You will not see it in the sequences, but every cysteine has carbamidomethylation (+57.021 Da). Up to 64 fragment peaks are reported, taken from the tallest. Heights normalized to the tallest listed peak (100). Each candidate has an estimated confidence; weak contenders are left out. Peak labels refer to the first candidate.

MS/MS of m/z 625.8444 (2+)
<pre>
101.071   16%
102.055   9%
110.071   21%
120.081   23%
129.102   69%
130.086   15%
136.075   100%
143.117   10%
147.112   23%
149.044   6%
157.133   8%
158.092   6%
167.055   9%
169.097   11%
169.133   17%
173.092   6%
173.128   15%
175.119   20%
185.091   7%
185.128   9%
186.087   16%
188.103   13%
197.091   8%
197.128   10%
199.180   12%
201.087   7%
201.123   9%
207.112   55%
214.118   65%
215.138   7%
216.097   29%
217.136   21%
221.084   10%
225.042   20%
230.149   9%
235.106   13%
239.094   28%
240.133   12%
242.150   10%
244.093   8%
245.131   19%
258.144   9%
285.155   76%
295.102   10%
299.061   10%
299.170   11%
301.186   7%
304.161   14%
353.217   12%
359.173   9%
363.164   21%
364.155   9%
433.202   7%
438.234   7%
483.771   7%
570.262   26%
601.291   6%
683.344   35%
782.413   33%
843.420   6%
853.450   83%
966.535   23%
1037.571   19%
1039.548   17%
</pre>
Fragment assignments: 175.119 -> y1 | 304.161 -> y2 | 433.202 -> y3 | 570.262 -> y4 | 683.344 -> y5 | 782.413 -> y6 | 853.450 -> y7 | 966.535 -> y8 | 483.771 -> y8 2+ | 1037.571 -> y9 | 214.118 -> b2 | 285.155 -> b3 | 158.092 -> y1-NH3 | 197.091 -> b2-NH3 | 299.170 -> int NAI | 102.055 -> immonium E | 110.071 -> immonium H
Potential peptides:
* VNAIAVLHEER (confidence 99%)
Mods: none | Molecular formula: C54H91N17O17 | Calculated monoisotopic mass: 1249.6779 Da | Precursor error: -2.9 ppm | Backbone bonds with an ion: 9 of 10 | From protein: Immediate early response 3-interacting protein 1 (IER3IP1, Q9Y5U9)

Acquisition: Organism(s): Homo sapiens. Recorded for this sample: run type: fraction series; strain: HCCLM3; material: cells; health: hepatocellular carcinoma; method: Q Exactive, data-dependent LC-MS/MS. Dissociation method: HCD.